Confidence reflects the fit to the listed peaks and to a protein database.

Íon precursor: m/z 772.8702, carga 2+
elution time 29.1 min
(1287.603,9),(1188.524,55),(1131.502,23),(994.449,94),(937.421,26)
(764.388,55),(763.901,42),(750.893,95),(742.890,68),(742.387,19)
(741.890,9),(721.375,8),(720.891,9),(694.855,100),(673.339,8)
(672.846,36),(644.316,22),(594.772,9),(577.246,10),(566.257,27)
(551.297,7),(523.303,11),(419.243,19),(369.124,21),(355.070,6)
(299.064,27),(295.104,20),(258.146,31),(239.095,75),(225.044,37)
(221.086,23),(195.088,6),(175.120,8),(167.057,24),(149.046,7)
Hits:
  TGVVGHGGTAC(+57.02)EPFR | near certain
PTMs: carbamidomethylation on C11 | Monoisotopic mass: 1543.7202 Da | Precursor error: +3.7 ppm | Cleavages seen: 7 of 14 | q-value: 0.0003 | Protein match: Sulfatase (BruAb2_1121, Q576E2) | Precursor neutral mass: 1543.726 Da
What each peak is: y9+ = 994.449, y11+ = 1188.524, b3+ = 258.146, y10++ = 566.257, y8+ = 937.421, y10+ = 1131.502, y3+ = 419.243, a6+ = 523.303, y11++ = 594.772, y12+ = 1287.603, y1+ = 175.120, b6+ = 551.297

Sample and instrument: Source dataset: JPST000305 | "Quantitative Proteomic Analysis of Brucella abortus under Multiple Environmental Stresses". This sample is of Brucella abortus origin. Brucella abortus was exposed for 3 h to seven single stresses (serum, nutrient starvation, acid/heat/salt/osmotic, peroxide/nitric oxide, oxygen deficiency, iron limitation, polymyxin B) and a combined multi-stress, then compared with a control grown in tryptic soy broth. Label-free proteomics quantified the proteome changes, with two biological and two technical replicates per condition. Cells were washed, sonicated in lysis buffer, then proteins were reduced, alkylated and trypsin-digested in solution. Nano-LC C18, 195 min gradient, Q Exactive HF, data-dependent top-15 HCD, label-free quantification with Proteome Discoverer/SEQUEST. Sample details: strain: 104-M; material: cells. Protease: trypsin.